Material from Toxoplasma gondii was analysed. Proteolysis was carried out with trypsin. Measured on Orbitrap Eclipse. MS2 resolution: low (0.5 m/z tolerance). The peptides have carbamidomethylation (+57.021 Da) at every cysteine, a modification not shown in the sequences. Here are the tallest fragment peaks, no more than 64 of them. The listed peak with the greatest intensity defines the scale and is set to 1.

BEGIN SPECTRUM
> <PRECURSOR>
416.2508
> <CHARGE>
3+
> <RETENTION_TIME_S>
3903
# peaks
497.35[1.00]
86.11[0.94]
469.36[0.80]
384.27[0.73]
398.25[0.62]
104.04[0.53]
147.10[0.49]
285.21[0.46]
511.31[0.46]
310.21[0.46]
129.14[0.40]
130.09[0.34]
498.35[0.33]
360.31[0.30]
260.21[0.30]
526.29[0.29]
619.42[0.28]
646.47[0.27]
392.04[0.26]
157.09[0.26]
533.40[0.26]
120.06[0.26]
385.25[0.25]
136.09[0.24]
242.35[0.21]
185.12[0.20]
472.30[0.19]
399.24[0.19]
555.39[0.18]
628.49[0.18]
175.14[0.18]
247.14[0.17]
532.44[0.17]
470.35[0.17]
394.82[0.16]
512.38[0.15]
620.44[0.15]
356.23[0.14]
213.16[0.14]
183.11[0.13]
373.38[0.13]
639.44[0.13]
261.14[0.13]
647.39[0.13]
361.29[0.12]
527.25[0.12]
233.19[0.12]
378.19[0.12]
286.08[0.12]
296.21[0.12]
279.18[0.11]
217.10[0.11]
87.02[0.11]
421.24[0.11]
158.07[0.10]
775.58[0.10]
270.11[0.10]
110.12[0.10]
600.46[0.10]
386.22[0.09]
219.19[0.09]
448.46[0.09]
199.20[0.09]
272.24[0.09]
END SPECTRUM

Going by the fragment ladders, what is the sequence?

The 3+ precursor ion, m/z 416.2508, has neutral mass 1245.731 Da.

With water plus a proton (19.018) as the starting point, the y ladder from the C-terminus reads:
y1 147.10: +128.08 = K/Q
y2 260.21: +113.11 = L/I
y3 373.38: +113.17 = L/I
y4 472.30: +98.92 = V
y5 619.42: +147.12 = possibly F, or M(+15.99)
Subtract the last y ion from the whole peptide (MH+): 627.32 = a stretch that the mass alone does not identify

The b ions, taken from the N-terminus, build up from a proton (1.007):
b 384.27: +383.26 = a stretch that the mass alone does not identify
b 497.35: +113.08 = L/I

The complement of y 619.42 lies 130.98 from b 497.35: M

Together the steps give <383.26>LM<147.12>VLL(K/Q), with each open stretch written as its mass. L is written for L/I.

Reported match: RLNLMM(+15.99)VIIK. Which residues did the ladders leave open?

383.26: RLN, 383.228 by calculation
147.12: M(+15.99), 147.035 by calculation
The peptide's calculated mass is 1245.730 Da.

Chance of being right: 0.98
Peak annotations:
* 147.10 = y1
* 260.21 = y2
* 373.38 = y3
* 472.30 = y4
* 619.42 = y5
* 310.21 = y5 2+
* 384.27 = b3
* 497.35 = b4
* 356.23 = a3
* 129.14 = a1 or y1-H2O
* 86.11 = imm L/I
* 104.04 = imm M
* 385.25 = b3 isotope
* 498.35 = b4 isotope
* 620.44 = y5 isotope